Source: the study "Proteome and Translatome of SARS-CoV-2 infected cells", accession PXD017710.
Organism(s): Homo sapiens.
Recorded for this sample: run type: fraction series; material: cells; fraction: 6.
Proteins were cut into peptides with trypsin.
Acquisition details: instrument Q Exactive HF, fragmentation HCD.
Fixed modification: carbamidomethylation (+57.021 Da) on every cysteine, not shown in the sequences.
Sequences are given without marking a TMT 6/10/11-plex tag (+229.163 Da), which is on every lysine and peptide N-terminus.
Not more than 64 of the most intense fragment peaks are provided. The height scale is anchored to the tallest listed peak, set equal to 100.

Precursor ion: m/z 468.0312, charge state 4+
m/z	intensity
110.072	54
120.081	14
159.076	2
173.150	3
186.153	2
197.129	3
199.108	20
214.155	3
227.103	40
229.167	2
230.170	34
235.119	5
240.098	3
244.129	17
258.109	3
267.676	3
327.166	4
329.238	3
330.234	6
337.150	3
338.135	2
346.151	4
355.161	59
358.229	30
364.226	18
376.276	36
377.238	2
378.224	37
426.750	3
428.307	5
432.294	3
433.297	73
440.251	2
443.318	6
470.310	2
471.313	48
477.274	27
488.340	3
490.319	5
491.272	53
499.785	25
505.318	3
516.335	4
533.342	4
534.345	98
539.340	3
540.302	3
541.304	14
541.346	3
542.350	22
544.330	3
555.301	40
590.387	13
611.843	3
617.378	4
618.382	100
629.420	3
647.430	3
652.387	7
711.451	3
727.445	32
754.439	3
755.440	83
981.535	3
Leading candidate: QLFHPEQLITGK - likely; else QIFHPEQLITGK - long shot
Neutral mass: 1868.096 Da
Peak assignments, assuming the first: 618.382 b3+, 534.345 y3+, 755.440 b4+, 433.297 y2+, 355.161 int(PEQ), 110.072 immonium H, 491.272 b6++, 471.313 b2+, 227.103 int(PE), 555.301 b7++, 378.224 b4++, 376.276 y1+, 230.170 tag ion, 727.445 a4+, 358.229 b1+, 199.108 int(PE-CO), 120.081 immonium F, 590.387 a3+, 330.234 a1+, 443.318 a2+, 235.119 int(HP), 516.335 y3-H2O+, 258.109 int(EQ), 611.843 b8++, 426.750 b5++, 337.150 int(PEQ-H2O), 647.430 y4+, 629.420 y4-H2O+, 981.535 b6+, 267.676 y3++, 240.098 int(EQ-H2O), 159.076 int(TG)